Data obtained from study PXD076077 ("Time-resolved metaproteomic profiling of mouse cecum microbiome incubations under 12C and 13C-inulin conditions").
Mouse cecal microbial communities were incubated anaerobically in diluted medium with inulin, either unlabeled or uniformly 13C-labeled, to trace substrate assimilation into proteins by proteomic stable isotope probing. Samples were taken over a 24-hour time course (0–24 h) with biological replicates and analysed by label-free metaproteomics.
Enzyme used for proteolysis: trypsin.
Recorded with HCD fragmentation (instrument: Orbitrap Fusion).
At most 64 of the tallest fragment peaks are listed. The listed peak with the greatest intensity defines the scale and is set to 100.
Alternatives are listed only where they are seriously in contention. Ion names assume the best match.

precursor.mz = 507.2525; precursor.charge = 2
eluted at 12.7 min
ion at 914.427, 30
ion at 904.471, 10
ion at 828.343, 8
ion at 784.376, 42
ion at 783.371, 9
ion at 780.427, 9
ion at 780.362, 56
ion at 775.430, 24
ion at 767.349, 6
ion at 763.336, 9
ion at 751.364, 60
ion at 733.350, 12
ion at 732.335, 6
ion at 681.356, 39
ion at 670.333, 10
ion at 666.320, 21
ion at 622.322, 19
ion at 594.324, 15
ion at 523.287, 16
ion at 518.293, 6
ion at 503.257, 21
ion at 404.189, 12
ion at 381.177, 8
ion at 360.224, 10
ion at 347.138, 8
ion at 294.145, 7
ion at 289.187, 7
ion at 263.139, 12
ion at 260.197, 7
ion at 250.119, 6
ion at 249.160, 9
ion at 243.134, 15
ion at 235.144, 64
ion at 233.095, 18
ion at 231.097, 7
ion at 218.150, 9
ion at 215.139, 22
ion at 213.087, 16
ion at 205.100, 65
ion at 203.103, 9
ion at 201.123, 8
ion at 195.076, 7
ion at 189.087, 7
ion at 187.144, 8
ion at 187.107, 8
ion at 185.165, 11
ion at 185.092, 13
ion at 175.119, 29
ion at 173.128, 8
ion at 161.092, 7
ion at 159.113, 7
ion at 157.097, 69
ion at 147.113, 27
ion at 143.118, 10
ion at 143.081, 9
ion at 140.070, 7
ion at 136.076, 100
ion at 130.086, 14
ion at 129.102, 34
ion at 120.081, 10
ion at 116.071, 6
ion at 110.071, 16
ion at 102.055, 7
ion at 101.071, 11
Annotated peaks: y1 +K = 147.113, y2 +I = 260.197, y5 +TC(+57.02)T = 622.322, y6 +E = 751.364, y7 +Y = 914.427, b2 +VY = 263.139, y1-H2O = 129.102, y1-NH3 = 130.086, y6-H2O = 733.350, a2 = 235.144, imm(E) = 102.055, imm(Y) = 136.076
Call: VYETC(+57.02)TIK (confidence 98%)
Modifications: carbamidomethylation on C5; Chemical formula: C44H72N10O15S; Error: +0.5 ppm; Matched intensity: 33%; Backbone bonds with an ion: 5 of 7; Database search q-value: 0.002; Residues the ladder does not order: T4-T6
Probably co-isolated: TMNYVNDR [z=2] - y1 = 175.119, b2 = 233.095, b3 = 347.138, y3 = 404.189, y4 = 503.257, y5 = 666.320, y6 = 780.362